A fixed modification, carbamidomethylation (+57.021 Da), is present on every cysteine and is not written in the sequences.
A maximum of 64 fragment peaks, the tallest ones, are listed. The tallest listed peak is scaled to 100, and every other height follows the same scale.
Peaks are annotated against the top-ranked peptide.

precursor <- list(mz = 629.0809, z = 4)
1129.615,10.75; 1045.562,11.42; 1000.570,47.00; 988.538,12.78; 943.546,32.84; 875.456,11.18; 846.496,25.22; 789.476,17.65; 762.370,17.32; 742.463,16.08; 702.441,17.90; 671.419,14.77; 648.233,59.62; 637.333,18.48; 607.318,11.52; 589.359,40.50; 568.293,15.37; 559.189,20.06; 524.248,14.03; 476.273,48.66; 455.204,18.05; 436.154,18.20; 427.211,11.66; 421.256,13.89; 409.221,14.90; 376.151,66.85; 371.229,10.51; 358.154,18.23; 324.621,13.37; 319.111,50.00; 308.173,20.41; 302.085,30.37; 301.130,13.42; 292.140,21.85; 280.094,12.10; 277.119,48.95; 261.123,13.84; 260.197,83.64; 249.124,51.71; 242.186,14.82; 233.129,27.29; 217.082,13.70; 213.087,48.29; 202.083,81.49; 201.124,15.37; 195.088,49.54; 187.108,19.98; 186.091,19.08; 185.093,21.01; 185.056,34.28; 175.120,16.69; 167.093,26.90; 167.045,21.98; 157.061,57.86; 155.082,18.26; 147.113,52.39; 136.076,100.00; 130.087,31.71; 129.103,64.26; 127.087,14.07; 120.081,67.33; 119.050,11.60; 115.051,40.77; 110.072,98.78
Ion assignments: 136.08 = imm Y, 110.07 = imm H, 260.20 = y2, 202.08 = b2, 129.10 = y1-H2O, 147.11 = y1, 476.27 = y4, 1000.57 = y10, 589.36 = y5, 185.06 = b2-NH3, 943.55 = y9, 130.09 = y1-NH3, 846.50 = y8, 292.14 = PGH internal, 308.17 = LGH internal, 358.15 = GHY internal, 455.20 = PGHY internal, 702.44 = y6, 789.48 = y7, 568.29 = PGHYL internal, 242.19 = y2-H2O, 421.26 = LGHL internal, 1129.62 = y11, 371.23 = y3-H2O
Candidate peptides:
1. SNPGHYLGHLIGHEGPGSLLSELK via the M+1 peak, probability 90%
Calculated mass: 2511.2870 Da; Observed mass: 2512.294 Da (M+1 peak)

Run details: Organism: Homo sapiens. Proteolysis: trypsin. The fragmentation method was HCD.